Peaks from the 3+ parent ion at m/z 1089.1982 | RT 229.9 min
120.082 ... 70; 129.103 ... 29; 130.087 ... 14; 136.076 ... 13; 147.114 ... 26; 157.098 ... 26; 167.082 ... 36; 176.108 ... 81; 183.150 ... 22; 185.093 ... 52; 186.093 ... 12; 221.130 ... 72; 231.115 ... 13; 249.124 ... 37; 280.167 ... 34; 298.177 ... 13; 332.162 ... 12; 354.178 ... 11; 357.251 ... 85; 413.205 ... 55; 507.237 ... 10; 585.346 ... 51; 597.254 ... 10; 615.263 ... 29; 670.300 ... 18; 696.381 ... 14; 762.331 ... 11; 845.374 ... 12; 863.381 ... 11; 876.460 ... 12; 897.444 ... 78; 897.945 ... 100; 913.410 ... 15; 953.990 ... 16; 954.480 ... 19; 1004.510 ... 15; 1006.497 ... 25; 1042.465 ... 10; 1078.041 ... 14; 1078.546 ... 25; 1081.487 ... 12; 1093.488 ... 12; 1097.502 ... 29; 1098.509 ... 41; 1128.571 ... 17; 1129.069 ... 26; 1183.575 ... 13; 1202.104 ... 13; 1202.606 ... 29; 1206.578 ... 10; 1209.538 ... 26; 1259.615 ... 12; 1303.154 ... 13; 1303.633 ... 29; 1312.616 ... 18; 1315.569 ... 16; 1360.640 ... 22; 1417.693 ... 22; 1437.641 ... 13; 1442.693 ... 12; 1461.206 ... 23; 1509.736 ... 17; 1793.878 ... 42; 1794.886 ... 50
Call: FTPSLDSDFTFTLPAGQKEC[+57.0215]FYQPMPLK - very high
Theoretical neutral mass: 3264.5512 Da
Share of listed intensity explained: 71%
Bonds covered: 14 of 27
Taxon: Homo sapiens
Residues whose order the peaks leave open: F1-T2, P3-L5, D6-S7, P14-K18, C20-Q23, P24-M25, P26-L27
Identified fragments:
120.082 ... 70 imm. F; 129.103 ... 29 y1-H2O+; 130.087 ... 14 y1-NH3+; 136.076 ... 13 imm. Y; 147.114 ... 26 y1+; 157.098 ... 26 PS-CO internal; 167.082 ... 36 PS-H2O internal; 176.108 ... 81 ?; 183.150 ... 22 ?; 185.093 ... 52 PS internal; 186.093 ... 12 ?; 221.130 ... 72 a2+; 231.115 ... 13 b2-H2O+; 249.124 ... 37 b2+; 280.167 ... 34 PSL-H2O internal; 298.177 ... 13 PSL internal; 332.162 ... 12 ?; 354.178 ... 11 PAGQ internal; 357.251 ... 85 y3+; 413.205 ... 55 PSLD internal; 507.237 ... 10 ?; 585.346 ... 51 y5+; 597.254 ... 10 ?; 615.263 ... 29 PSLDSD internal; 670.300 ... 18 ?; 696.381 ... 14 y6-NH3+; 762.331 ... 11 ?; 845.374 ... 12 b8-H2O+; 863.381 ... 11 b8+; 876.460 ... 12 ?; 897.444 ... 78 y15++; 897.945 ... 100 y15++ M+1; 913.410 ... 15 ?; 953.990 ... 16 y16++; 954.480 ... 19 ?; 1004.510 ... 15 y17++; 1006.497 ... 25 y26+++; 1042.465 ... 10 ?; 1078.041 ... 14 y18++; 1078.546 ... 25 y18++ M+1; 1081.487 ... 12 ?; 1093.488 ... 12 b10-H2O+; 1097.502 ... 29 ?; 1098.509 ... 41 ?; 1128.571 ... 17 y19++; 1129.069 ... 26 y19++ M+1; 1183.575 ... 13 y9+; 1202.104 ... 13 y20++; 1202.606 ... 29 y20++ M+1; 1206.578 ... 10 ?; 1209.538 ... 26 ?; 1259.615 ... 12 y21++; 1303.154 ... 13 ?; 1303.633 ... 29 ?; 1312.616 ... 18 y10+; 1315.569 ... 16 ?; 1360.640 ... 22 y23++; 1417.693 ... 22 ?; 1437.641 ... 13 ?; 1442.693 ... 12 ?; 1461.206 ... 23 ?; 1509.736 ... 17 ?; 1793.878 ... 42 y15+; 1794.886 ... 50 y15+ M+1

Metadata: The sample originates from Homo sapiens. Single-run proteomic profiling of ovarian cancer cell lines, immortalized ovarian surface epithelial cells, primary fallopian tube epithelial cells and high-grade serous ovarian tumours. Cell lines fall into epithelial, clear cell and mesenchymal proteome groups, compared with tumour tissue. Recorded for this sample: material: cell line; strain: IOSE397. The experiment used HCD for fragmentation.